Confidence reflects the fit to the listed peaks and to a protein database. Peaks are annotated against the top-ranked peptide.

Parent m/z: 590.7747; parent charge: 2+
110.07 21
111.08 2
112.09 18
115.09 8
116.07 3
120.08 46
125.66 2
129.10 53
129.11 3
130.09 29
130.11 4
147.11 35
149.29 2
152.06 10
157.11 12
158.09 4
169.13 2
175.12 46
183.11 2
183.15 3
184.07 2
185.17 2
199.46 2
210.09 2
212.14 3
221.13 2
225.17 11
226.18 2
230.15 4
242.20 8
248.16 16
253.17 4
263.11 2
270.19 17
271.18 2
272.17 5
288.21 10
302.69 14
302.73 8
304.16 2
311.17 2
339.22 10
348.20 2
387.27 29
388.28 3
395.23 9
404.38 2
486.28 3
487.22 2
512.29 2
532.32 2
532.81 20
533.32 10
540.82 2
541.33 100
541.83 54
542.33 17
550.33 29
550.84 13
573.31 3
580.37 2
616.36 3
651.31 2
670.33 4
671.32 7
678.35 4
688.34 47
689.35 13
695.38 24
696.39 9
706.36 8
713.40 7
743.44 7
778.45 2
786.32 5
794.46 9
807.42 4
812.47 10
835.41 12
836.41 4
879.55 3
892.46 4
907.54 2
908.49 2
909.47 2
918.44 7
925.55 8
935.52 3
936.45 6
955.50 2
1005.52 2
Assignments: no assignments
Best hit: none found
Neutral mass: 1179.535 Da

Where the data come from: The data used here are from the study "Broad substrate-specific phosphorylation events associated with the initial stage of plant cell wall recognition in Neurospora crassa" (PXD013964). Source organism: Neurospora crassa. Recorded for this sample: strain: FGSC 2489; genotype: wild type; medium: Vogel's salts, pre-grown on 2% sucrose; treatment: D-xylose; dose: 2 mM; time: 2 minute; extract: IMAC phosphopeptide enrichment. MS used: Q Exactive. MS2 resolution: low (0.5 m/z tolerance).